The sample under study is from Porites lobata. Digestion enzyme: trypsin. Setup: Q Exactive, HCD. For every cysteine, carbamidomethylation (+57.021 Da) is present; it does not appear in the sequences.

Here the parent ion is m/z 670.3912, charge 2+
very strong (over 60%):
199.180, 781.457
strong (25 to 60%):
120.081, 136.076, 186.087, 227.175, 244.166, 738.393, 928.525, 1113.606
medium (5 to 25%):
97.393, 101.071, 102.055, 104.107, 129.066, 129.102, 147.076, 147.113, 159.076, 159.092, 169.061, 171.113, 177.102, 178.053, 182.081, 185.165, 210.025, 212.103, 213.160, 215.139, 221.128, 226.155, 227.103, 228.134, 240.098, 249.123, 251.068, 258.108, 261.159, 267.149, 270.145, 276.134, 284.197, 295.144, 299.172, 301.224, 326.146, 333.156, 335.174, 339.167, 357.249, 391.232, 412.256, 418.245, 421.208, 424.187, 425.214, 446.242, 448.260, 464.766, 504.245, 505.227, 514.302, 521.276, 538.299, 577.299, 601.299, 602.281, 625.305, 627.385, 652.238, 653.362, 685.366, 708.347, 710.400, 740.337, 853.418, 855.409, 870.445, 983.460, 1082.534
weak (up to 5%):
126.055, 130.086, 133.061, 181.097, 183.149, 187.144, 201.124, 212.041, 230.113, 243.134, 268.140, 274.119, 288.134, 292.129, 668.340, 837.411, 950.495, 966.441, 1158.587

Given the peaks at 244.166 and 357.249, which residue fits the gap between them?
The gap equals 113.083 and corresponds to leucine or isoleucine (L/I), which has a residue mass of 113.084.

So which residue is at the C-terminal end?
The residue is lysine (K).

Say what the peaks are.
mz,ion
101.071,imm Q
120.081,imm F
129.102,y1-H2O
130.086,y1-NH3
147.113,y1
199.180,a2
226.155,y2-H2O
227.175,b2
244.166,y2
284.197,b3
299.172,internal LGQ
326.146,internal PNN
333.156,internal GQF
357.249,y3
391.232,y7++
412.256,b4
425.214,internal PNNV
446.242,internal LGQF
464.766,y8++
538.299,internal PNNVL
781.457,y7
928.525,y8
1113.606,y10

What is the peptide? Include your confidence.
1. ILGQFPNNVLPK (high)

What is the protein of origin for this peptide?
ShKT domain-containing protein (PLOB_00027736, A0ABN8NTI9), residues 245 to 256.

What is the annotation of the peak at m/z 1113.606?
The peak at m/z 1113.606 is the ion y10, which here means the last 10 residues (GQFPNNVLPK), charge 1+.

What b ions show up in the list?
b2, b3 and b4.